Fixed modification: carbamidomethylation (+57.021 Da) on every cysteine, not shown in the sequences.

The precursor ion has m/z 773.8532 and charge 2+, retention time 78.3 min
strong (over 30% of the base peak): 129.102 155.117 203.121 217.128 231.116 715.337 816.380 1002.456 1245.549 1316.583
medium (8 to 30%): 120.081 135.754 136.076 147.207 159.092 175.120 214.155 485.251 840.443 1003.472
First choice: VMANEWTTEYFR
Confidence: 99%
Modified residues: none | Elemental formula: C70H99N17O21S | Monoisotopic mass: 1545.6922 Da | Mass error: -0.2 ppm | Explained intensity: 66% | Backbone bonds with an ion: 7 of 11 | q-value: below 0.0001 | Source protein: HAD family hydrolase (IGS65_004220, A0AAX1K4M0) | Residues: 54-65 | Species: Streptococcus mutans | Observed mass: 1545.692 Da | Order not shown by the fragments: V1-M2, N4-E5, T8-E9, Y10-F11
Fragment ions:
Imm-F 120.081
Imm-Y 136.076
Imm-W 159.092
y1 175.120
a2 203.121
b2 231.116
y3 485.251
y5 715.337
y6 816.380
y7 1002.456
y9 1245.549
y10 1316.583

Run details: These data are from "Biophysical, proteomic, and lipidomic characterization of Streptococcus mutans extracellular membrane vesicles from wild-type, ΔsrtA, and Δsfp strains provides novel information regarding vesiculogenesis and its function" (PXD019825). This sample is of Streptococcus mutans serotype C origin. Recorded for this sample: material: cytoplasmic membrane; medium: Terleckyj defined medium; genotype: srtA deletion. Proteolysis was carried out with trypsin. Analysis was carried out on Q Exactive HF.